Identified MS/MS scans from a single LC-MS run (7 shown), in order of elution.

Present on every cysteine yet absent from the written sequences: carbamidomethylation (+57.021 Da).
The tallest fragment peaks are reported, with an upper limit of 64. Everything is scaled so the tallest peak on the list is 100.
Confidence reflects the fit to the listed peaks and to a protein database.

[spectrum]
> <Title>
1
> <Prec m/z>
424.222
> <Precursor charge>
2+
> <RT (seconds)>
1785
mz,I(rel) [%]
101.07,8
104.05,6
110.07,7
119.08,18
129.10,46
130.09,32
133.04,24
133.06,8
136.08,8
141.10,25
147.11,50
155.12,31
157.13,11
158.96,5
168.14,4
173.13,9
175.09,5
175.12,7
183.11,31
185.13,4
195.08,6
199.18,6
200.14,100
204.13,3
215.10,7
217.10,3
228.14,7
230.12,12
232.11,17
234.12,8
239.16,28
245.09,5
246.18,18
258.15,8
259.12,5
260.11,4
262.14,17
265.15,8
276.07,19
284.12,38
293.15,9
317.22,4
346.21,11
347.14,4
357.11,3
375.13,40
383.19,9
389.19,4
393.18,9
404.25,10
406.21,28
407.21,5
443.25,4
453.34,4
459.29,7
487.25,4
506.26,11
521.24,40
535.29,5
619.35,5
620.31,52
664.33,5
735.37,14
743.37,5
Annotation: {"y1-H2O": 129.10, "y1-NH3": 130.09, "imm(C(cam))": 133.04, "y1": 147.11, "a2": 200.14, "b2": 228.14, "y2": 246.18, "internal VDC": 375.13, "y3-NH3": 389.19, "y3": 406.21, "y4": 521.24, "y5": 620.31}
Call: NIVDCVK
Estimated probability: 0.98
Formula: C35H62N10O12S
Measured neutral mass: 846.429 Da
Probable co-eluting peptide: IAEMSGIK (2+, m/z 424.73): b2 185.13, y3 317.22, y4 404.25, y5 535.29, y6 664.33

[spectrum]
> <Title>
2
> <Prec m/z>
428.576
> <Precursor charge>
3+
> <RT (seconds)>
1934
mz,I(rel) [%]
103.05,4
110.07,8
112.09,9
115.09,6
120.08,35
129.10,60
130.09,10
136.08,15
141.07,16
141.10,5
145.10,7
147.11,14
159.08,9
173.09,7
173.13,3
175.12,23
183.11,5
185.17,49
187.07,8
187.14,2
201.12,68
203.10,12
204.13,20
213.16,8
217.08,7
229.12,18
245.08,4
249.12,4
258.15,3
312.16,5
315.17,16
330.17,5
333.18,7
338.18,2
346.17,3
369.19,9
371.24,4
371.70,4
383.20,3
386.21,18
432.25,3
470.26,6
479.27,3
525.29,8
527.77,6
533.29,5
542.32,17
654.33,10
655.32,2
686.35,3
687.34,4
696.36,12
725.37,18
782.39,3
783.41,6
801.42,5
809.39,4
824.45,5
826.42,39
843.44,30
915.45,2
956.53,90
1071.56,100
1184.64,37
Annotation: {"imm(R-NH3)": 112.09, "internal TA-CO": 145.10, "internal TA": 173.09, "y1": 175.12, "a2": 185.17, "internal LD-CO": 201.12, "b2": 213.16, "internal LD": 229.12, "internal DIT-H2O": 312.16, "internal DIT": 330.17, "y3-NH3": 369.19, "y6^2": 371.70, "y3": 386.21, "y8-NH3^2": 470.26, "y4-NH3": 525.29, "y9-NH3^2": 527.77, "b5": 542.32, "y5-NH3": 654.33, "y6-NH3": 725.37, "y7-NH3": 826.42, "y7": 843.44, "y8": 956.53, "y9": 1071.56, "y10": 1184.64}
Call: VLDITAERPNR
Estimated probability: 0.99
Formula: C54H94N18O18
Measured neutral mass: 1282.706 Da

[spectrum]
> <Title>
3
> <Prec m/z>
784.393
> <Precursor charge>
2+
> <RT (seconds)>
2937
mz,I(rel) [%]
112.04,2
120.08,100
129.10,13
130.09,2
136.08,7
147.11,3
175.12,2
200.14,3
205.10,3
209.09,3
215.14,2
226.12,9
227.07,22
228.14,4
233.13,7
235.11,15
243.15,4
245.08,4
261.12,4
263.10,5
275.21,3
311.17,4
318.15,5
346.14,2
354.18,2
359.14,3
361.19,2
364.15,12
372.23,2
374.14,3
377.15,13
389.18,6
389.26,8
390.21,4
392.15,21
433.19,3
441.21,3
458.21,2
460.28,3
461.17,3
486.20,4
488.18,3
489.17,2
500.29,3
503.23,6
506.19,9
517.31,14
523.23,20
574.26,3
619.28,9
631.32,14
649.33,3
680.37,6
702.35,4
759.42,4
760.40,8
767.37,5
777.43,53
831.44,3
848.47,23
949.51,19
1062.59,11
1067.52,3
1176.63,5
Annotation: {"imm(F)": 120.08, "y1-H2O": 129.10, "y1-NH3": 130.09, "imm(Y)": 136.08, "y1": 147.11, "internal NL-CO": 200.14, "internal LT": 215.14, "b2-H2O": 227.07, "internal NL": 228.14, "internal PY-CO": 233.13, "internal DF-CO": 235.11, "internal NK": 243.15, "b2": 245.08, "internal PY": 261.12, "internal DF": 263.10, "y2": 275.21, "internal PYG": 318.15, "a3": 364.15, "y3-NH3": 372.23, "b3-H2O": 374.14, "internal DFN": 377.15, "y3": 389.26, "b3": 392.15, "y4": 460.28, "b4-H2O": 488.18, "b4-NH3": 489.17, "y5-NH3": 500.29, "internal PYGAN": 503.23, "b4": 506.19, "y5": 517.31, "b5": 619.28, "internal PYGANK": 631.32, "y6": 680.37, "y7-NH3": 760.40, "y7": 777.43, "y8-NH3": 831.44, "y8": 848.47, "y9": 949.51, "y10": 1062.59, "y11": 1176.63}
Call: [+42.0106]-SDFNLTAPYGANKK
Estimated probability: 0.99
Formula: C70H106N18O23
Measured neutral mass: 1566.771 Da

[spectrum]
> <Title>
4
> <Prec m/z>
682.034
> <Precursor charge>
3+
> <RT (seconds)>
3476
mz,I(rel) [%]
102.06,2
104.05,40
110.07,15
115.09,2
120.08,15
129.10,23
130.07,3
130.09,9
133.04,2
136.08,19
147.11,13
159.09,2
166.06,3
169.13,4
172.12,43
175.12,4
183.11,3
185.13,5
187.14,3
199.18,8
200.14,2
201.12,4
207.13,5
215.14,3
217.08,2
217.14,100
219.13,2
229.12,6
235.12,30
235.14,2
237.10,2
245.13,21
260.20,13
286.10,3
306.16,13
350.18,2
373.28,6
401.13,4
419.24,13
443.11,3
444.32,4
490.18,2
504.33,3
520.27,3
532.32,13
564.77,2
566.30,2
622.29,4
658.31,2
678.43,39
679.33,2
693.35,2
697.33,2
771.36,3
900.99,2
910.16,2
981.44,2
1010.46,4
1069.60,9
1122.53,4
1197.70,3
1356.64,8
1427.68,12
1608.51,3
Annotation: {"imm(M)": 104.05, "imm(H)": 110.07, "y1-H2O": 129.10, "y1-NH3": 130.09, "imm(Y)": 136.08, "y1": 147.11, "internal AL": 185.13, "y3^2": 187.14, "internal AK": 200.14, "internal LD-CO": 201.12, "internal PH-CO": 207.13, "internal DT": 217.08, "a2": 217.14, "internal LD": 229.12, "internal PH": 235.12, "b2": 245.13, "y2": 260.20, "internal PHA": 306.16, "y3": 373.28, "internal IPHA": 419.24, "y4": 444.32, "internal KDYI": 520.27, "internal PHALL": 532.32, "y6": 678.43, "y9": 1069.60, "y10": 1197.70}
Call: MLLDSDTAKDYIPHALLK
Estimated probability: 0.90
Formula: C92H150N22O28S
Measured neutral mass: 2043.080 Da

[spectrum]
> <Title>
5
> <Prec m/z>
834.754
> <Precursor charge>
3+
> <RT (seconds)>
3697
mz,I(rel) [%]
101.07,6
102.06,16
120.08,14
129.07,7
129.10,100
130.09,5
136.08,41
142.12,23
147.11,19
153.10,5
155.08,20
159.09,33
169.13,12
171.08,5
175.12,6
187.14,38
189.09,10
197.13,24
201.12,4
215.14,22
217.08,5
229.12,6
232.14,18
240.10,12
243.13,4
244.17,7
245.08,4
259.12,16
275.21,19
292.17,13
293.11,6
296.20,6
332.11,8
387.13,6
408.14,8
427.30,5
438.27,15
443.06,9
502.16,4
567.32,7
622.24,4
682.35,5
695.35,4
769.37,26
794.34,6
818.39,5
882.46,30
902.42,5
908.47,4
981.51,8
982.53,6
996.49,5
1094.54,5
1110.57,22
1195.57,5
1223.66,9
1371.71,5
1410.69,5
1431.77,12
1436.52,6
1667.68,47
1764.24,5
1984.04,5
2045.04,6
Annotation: {"imm(Q)": 101.07, "imm(E)": 102.06, "y1-H2O": 129.10, "y1-NH3": 130.09, "imm(Y)": 136.08, "y1": 147.11, "imm(W)": 159.09, "a2": 187.14, "b2-H2O": 197.13, "b2": 215.14, "y2": 275.21, "internal SDE": 332.11, "internal DEY": 408.14, "y3": 438.27, "y4": 567.32, "y6": 769.37, "y7": 882.46, "y9": 1110.57, "y10": 1223.66}
Call: ITSEQNYKEWLEVLSDEYKK
Estimated probability: 0.99
Formula: C113H172N26O38
Measured neutral mass: 2501.240 Da

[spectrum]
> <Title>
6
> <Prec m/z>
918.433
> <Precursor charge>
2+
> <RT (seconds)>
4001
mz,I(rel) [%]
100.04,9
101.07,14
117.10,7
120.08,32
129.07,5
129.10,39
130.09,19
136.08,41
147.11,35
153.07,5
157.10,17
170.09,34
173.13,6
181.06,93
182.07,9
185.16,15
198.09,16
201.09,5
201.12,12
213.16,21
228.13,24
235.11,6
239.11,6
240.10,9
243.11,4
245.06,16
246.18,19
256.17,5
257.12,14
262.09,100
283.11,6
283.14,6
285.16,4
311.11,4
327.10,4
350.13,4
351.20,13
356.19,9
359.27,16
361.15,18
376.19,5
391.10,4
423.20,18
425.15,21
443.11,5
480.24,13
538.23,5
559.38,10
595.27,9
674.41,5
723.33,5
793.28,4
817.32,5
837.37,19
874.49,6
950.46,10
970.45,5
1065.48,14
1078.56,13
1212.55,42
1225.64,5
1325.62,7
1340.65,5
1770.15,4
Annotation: {"imm(F)": 120.08, "y1-H2O": 129.10, "y1-NH3": 130.09, "imm(Y)": 136.08, "y1": 147.11, "b2-CH4SO": 198.09, "b2-NH3": 245.06, "y2": 246.18, "b2": 262.09, "internal YAD": 350.13, "y3": 359.27, "b3-CH4SO": 361.15, "b3": 425.15, "y5": 559.38, "y6": 674.41, "y8": 874.49, "y11": 1225.64}
Call: NM[+15.9949]YADFGFAEDSILVK
Estimated probability: 0.99
Formula: C83H122N18O27S
Measured neutral mass: 1834.851 Da
Probable co-eluting peptide: GVVQQIFDINQDEGFK (2+, m/z 918.97): b2 157.10, b3 256.17, y3 351.20, y4 480.24, y5 595.27, y6 723.33, y7 837.37, y8 950.46, y10 1212.55

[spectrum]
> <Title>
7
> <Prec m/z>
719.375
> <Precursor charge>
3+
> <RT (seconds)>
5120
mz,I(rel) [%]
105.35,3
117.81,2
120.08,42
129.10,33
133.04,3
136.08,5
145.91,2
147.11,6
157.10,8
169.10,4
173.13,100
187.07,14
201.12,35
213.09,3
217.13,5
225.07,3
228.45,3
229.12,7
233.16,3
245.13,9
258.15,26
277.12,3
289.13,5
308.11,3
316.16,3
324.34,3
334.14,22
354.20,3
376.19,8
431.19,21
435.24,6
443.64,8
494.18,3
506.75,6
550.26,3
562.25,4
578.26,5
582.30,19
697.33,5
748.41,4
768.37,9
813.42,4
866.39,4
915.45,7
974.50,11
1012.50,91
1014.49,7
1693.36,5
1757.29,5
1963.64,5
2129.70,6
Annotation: {"imm(F)": 120.08, "y1-H2O": 129.10, "imm(C(cam))": 133.04, "y1": 147.11, "internal GV": 157.10, "a2": 173.13, "internal GE": 187.07, "b2": 201.12, "internal PF-CO": 217.13, "internal LD": 229.12, "internal PF": 245.13, "b3": 258.15, "internal EF": 277.12, "internal CK": 289.13, "internal FC": 308.11, "internal PFA": 316.16, "internal GEF": 334.14, "internal FLD": 376.19, "internal PFAD": 431.19, "y3": 435.24, "internal ADFC": 494.18, "y8^2": 506.75, "internal PFADF": 578.26, "y4": 582.30, "y5": 697.33, "y6": 768.37, "y7": 915.45, "y8": 1012.50}
Call: SLGVGEFLDLIPFADFCKK
Estimated probability: 0.99
Formula: C101H154N22O28S
Measured neutral mass: 2155.103 Da

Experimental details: Conditions of this sample: material: cell pellet. Protein digestion was performed with trypsin. What were the spectra measured on? Q Exactive.